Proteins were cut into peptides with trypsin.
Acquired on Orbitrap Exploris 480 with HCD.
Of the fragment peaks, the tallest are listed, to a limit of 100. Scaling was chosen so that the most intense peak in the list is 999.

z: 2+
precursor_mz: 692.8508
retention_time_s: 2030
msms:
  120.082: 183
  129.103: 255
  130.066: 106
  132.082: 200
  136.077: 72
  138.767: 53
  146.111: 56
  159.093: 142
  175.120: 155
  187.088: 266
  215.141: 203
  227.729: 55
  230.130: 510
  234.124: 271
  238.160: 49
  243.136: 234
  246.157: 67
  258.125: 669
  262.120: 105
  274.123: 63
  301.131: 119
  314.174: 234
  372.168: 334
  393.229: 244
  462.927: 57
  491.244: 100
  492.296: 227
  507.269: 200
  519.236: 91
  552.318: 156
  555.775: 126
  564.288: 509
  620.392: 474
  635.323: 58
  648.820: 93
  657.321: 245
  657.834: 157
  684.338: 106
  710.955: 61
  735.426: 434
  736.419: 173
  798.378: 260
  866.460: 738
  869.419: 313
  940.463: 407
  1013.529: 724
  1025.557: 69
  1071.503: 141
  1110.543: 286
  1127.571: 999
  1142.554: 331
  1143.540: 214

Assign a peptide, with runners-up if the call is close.
AWNFMDKVFAR (almost certain)

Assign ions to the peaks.
- 120.082: F immonium
- 159.093: W immonium
- 175.120: y1
- 230.130: a2
- 234.124: internal-NF-CO
- 246.157: y2
- 258.125: b2
- 262.120: internal-NF
- 301.131: internal-WN
- 372.168: b3
- 393.229: y3
- 491.244: a4
- 492.296: y4
- 507.269: y8++
- 519.236: b4
- 555.775: y9-NH3++
- 564.288: y9++
- 620.392: y5
- 648.820: y10-NH3++
- 684.338: parent-NH3++
- 735.426: y6
- 866.460: y7
- 1013.529: y8
- 1110.543: y9-NH3
- 1127.571: y9